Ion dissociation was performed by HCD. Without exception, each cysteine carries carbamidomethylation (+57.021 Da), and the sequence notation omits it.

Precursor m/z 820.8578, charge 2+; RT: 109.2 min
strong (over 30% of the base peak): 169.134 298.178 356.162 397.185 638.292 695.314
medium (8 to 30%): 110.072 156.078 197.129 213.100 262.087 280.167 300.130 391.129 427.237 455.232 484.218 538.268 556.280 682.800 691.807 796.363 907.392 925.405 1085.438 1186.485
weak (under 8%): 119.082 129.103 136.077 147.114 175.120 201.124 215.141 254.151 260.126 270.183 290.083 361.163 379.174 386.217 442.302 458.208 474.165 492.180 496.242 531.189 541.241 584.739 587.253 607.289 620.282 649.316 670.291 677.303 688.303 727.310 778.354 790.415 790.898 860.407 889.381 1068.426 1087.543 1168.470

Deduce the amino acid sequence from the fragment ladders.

The precursor at m/z 820.8578, charge 2+, has a neutral mass of 1639.701 Da.

Reading from the C-terminal end, the y series starts at water plus a proton (19.018):
y1 156.078: +137.060 = H
y2 213.100: +57.022 = G
y3 300.130: +87.030 = S
y4 397.185: +97.055 = P
y5 484.218: +87.033 = S
y6 541.241: +57.023 = G
y7 638.292: +97.051 = P
y8 695.314: +57.022 = G
y9 796.363: +101.049 = T
y10 925.405: +129.042 = E
y11 1085.438: +160.033 = C(+57.02)
y12 1186.485: +101.047 = T
Subtracting the last y ion from MH+: 454.22 = an unresolved gap

Reading the b ions from the N-terminus, with a proton (1.007) as the start:
b ion 356.162: +355.155 = an unresolved gap
b ion 455.232: +99.070 = V
b ion 556.280: +101.048 = T

What the steps support is [355.155]VTCETGPGSPSGH; they leave the rest open.

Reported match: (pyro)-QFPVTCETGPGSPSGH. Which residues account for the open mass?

355.155 Da is (pyro)-QFP, whose residues add up to 355.153.
Total: 1639.694 Da calculated, 1639.701 Da from the precursor.

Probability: 0.99
Assignments: 397.185 = y4, 169.134 = internal PV-CO, 695.314 = y8, 638.292 = y7, 356.162 = b3, 298.178 = internal PVT, 156.078 = y1, 796.363 = y9, 213.100 = y2, 197.129 = internal PV, 280.167 = internal PVT-H2O, 1186.485 = y12, 556.280 = b5, 455.232 = b4, 427.237 = a4, 262.087 = internal TC, 484.218 = y5, 691.807 = y14²⁺, 391.129 = internal TCE, 1085.438 = y11, 925.405 = y10, 110.072 = H immonium, 538.268 = b5-H2O, 300.130 = y3, 682.800 = y14-H2O²⁺, 907.392 = y10-H2O, 492.180 = internal TCET, 587.253 = internal PVTCE, 201.124 = internal VT, 688.303 = internal PVTCET, 379.174 = y4-H2O, 541.241 = y6, 620.282 = y7-H2O, 778.354 = y9-H2O, 1168.470 = y12-H2O, 677.303 = y8-H2O, 290.083 = internal CE, 584.739 = y12-H2O²⁺, 458.208 = internal PVTC